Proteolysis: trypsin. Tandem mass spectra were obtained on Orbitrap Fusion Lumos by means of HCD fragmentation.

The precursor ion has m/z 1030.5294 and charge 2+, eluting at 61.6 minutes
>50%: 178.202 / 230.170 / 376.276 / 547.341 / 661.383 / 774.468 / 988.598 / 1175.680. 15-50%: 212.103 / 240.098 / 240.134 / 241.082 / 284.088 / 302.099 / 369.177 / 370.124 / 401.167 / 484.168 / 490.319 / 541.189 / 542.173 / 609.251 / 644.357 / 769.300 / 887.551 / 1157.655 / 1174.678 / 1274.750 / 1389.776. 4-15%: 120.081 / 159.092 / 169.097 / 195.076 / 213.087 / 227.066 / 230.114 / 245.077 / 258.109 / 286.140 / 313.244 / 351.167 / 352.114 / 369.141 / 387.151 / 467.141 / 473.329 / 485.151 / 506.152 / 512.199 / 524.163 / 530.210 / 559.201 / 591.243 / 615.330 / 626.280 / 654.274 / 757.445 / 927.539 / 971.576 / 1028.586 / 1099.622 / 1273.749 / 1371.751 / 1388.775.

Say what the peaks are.
y1 +K(tmt)	376.28
y2 +N	490.32
y3 +G	547.34
y4 +N	661.38
y5 +L	774.47
y6 +L	887.55
y7 +T	988.60
y8 +W	1174.68
y9 +V	1273.75
y10 +D	1388.78
b2 +QE	258.11
b3 +E	387.15
b5 +DG	559.20
y4-NH3	644.36
y5-NH3	757.45
y7-NH3	971.58
y8-NH3	1157.66
y10-NH3	1371.75
b2-H2O	240.10
b2-NH3	241.08
b3-H2O	369.14
b3-NH3	370.12
b4-H2O	484.17
b4-NH3	485.15
b5-H2O	541.19
b5-NH3	542.17
b6-H2O	654.27
b7-H2O	769.30
a2	230.11
internal-ED-H2O	227.07
internal-ED	245.08
internal-EDG-H2O	284.09
internal-DGI	286.14
internal-EDG	302.10
internal-DGID	401.17
imm(W)	159.09
tag ion	230.17

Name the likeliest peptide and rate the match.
{"QEEDGIDVWTLLNGNK(tmt)": "99%"}

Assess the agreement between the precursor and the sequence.
Calculated m/z 1030.5285 implies an error of +0.9 ppm.